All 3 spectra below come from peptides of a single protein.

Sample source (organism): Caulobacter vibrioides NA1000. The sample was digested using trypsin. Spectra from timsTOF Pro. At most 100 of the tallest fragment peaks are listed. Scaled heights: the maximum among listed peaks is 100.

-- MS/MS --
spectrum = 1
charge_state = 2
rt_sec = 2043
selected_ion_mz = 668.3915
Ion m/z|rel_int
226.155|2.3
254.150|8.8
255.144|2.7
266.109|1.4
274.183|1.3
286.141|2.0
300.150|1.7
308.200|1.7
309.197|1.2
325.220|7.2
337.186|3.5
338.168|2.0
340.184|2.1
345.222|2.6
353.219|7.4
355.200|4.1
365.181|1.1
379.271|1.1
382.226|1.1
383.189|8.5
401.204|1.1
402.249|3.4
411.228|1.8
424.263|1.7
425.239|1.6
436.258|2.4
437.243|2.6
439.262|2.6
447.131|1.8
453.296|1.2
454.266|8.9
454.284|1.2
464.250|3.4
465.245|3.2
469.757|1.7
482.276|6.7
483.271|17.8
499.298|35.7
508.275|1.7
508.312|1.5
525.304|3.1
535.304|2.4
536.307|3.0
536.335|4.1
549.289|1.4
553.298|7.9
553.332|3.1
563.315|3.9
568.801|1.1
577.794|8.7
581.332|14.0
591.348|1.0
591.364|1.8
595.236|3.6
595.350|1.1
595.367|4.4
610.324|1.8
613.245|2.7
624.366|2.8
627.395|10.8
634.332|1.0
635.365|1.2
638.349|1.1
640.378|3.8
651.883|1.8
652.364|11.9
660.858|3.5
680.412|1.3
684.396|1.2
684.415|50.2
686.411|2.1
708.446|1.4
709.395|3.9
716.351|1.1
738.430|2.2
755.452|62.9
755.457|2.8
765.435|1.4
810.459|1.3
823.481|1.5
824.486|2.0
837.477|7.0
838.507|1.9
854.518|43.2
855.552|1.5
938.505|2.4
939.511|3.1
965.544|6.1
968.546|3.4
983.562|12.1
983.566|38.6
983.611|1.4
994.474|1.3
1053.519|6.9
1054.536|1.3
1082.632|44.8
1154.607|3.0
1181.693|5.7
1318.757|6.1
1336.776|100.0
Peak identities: 274.18 (y2+ +VR); 402.25 (y3+ +Q); 499.30 (y4+ +P); 627.40 (y5+ +K); 684.42 (y6+ +G); 755.45 (y7+ +A); 854.52 (y8+ +V); 983.56 (y9+ +E); 1082.63 (y10+ +V); 1181.69 (y11+ +V); 591.35 (y11++); 254.15 (b3+ +GPV); 353.22 (b4+ +V); 581.33 (b6+ +EV); 652.36 (b7+ +A); 709.40 (b8+ +G); 837.48 (b9+ +K); 482.28 (y4-NH3+); 738.43 (y7-NH3+); 965.54 (y9-H2O+); 483.27 (y9-H2O++); 464.25 (b5-H2O+); 563.32 (b6-H2O+); 226.16 (a3+); 553.33 (a6+); 425.24 (int PVVE)
Candidates:
- GPVVEVAGKPQVR (0.99)

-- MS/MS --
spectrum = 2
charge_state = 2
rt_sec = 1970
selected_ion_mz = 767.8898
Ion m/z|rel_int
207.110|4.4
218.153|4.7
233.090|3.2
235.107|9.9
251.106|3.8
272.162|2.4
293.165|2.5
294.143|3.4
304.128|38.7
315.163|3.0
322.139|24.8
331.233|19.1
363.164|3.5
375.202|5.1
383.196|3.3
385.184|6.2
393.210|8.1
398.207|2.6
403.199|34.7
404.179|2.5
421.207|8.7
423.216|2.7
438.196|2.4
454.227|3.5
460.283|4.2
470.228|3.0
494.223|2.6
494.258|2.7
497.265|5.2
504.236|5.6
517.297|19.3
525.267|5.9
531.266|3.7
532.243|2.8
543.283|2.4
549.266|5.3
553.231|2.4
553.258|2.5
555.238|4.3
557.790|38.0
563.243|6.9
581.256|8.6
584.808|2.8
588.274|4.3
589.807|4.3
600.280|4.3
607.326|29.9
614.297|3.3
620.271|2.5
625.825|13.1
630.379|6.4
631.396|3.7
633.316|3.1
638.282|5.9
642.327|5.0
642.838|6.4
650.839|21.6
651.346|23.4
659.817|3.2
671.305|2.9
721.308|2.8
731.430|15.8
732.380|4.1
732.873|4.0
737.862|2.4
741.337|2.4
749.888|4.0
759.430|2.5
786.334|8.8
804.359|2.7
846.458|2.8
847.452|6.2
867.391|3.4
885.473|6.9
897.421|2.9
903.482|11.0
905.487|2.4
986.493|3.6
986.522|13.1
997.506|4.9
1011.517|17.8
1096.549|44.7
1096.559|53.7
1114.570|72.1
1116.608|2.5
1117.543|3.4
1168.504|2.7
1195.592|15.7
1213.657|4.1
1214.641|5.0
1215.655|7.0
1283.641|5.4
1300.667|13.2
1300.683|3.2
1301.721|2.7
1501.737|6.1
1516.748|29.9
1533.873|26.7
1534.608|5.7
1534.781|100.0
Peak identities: 218.15 (y2+ +AK); 331.23 (y3+ +I); 460.28 (y4+ +E); 517.30 (y5+ +G); 630.38 (y6+ +L); 731.43 (y7+ +T); 846.46 (y8+ +D); 903.48 (y9+ +G); 986.52 (y10+ +T[Dehydrated]); 1114.57 (y11+ +Q); 557.79 (y11++); 1213.66 (y12+ +V); 607.33 (y12++); 1300.67 (y13+ +S); 650.84 (y13++); 732.38 (y14++ +Y); 235.11 (b2+ +AY); 322.14 (b3+ +S); 421.21 (b4+ +V); 549.27 (b5+ +Q); 804.36 (b8+ +T[Dehydrated]GD); 885.47 (y9-H2O+); 1096.56 (y11-H2O+); 1283.64 (y13-NH3+); 642.33 (y13-NH3++); 304.13 (b3-H2O+); 403.20 (b4-H2O+); 531.27 (b5-H2O+); 532.24 (b5-NH3+); 614.30 (b6-H2O+); 671.31 (b7-H2O+); 786.33 (b8-H2O+); 207.11 (a2+); 294.14 (a3+); 393.21 (a4+); 1534.78 (parent+); 272.16 (int TLG); 651.35 (y13++ isotope)
Candidates:
- AYSVQT[Dehydrated]GDTLGEIAK (0.90)

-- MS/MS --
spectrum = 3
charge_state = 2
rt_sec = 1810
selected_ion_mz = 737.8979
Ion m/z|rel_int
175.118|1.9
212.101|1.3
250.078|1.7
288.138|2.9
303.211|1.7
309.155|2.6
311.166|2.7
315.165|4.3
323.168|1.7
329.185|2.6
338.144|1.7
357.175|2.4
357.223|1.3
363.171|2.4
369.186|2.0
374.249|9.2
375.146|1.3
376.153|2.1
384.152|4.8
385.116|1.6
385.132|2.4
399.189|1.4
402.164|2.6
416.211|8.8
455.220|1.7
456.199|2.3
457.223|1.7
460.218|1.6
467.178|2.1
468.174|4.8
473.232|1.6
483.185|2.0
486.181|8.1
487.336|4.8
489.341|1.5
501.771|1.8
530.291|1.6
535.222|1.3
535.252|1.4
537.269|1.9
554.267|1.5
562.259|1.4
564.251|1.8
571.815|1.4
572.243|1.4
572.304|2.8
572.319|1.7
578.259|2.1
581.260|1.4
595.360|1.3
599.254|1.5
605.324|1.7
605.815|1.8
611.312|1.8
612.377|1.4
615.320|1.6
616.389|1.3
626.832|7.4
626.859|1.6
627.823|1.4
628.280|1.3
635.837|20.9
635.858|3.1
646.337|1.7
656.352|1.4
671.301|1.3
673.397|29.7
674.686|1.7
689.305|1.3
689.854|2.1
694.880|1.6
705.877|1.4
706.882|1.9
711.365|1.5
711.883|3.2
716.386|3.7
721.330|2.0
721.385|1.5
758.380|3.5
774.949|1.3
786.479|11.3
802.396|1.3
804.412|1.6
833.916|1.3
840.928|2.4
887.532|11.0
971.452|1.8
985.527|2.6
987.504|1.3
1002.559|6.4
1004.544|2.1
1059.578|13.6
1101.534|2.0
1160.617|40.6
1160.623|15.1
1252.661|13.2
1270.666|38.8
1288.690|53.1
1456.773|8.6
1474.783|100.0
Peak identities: 175.12 (y1+ +R); 303.21 (y2+ +K); 374.25 (y3+ +A); 487.34 (y4+ +I); 616.39 (y5+ +E); 673.40 (y6+ +G); 786.48 (y7+ +L); 887.53 (y8+ +T); 1002.56 (y9+ +D); 1059.58 (y10+ +G); 530.29 (y10++); 1160.62 (y11+ +T); 1288.69 (y12+ +Q); 315.17 (b3+ +SVQ); 416.21 (b4+ +T); 473.23 (b5+ +G); 689.31 (b7+ +DT); 802.40 (b8+ +L); 1101.53 (b11+ +GEI); 357.22 (y3-NH3+); 985.53 (y9-NH3+); 571.82 (y11-H2O++); 572.30 (y11-NH3++); 1270.67 (y12-H2O+); 635.84 (y12-H2O++); 399.19 (b4-NH3+); 455.22 (b5-H2O+); 671.30 (b7-H2O+); 1474.78 (parent+); 572.32 (y11-H2O++ isotope)
Candidates:
- SVQTGDTLGEIAKR (0.99)

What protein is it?
Cell division protein DipM (dipM, A0A0H3C9Q9).

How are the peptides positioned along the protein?
GPVVEVAGKPQVR (111-123), AYSVQTGDTLGEIAK (346-360), SVQTGDTLGEIAKR (348-361).

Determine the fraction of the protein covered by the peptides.
Of 609 residues, they cover 29 (5%).